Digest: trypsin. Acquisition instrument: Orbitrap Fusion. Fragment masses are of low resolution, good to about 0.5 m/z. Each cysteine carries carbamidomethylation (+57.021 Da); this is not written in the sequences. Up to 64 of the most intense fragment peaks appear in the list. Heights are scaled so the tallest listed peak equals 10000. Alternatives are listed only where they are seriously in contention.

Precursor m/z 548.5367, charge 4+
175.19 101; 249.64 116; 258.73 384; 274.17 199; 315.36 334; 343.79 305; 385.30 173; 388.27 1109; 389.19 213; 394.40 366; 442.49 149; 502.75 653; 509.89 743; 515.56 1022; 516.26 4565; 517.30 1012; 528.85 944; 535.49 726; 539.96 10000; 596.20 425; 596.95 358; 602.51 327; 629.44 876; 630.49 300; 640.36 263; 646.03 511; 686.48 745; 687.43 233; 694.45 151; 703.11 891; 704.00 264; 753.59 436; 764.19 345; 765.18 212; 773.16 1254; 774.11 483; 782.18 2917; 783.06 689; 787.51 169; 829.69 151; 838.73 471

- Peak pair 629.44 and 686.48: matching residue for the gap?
  Difference 57.04, in line with glycine (G) (residue mass 57.02).

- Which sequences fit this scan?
  1) ELEHLHDAVFVNTGLQNVR - 99%

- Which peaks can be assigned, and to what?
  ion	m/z
y1	175.19
y3	388.27
y4	516.26
y4^2	258.73
y5	629.44
y5^2	315.36
y6	686.48
y6^2	343.79
y7	787.51
y7^2	394.40
b11^2	646.03
b12^2	703.11
b13^2	753.59
b14^2	782.18
b15^2	838.73
b14-H2O^2	773.16
y3 iso1	389.19
y4 iso1	517.30
y5 iso1	630.49
y6 iso1	687.43

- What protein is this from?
  SWI/SNF global transcription activator complex subunit SWP82 (SWP82, P43554), residues 468 to 486.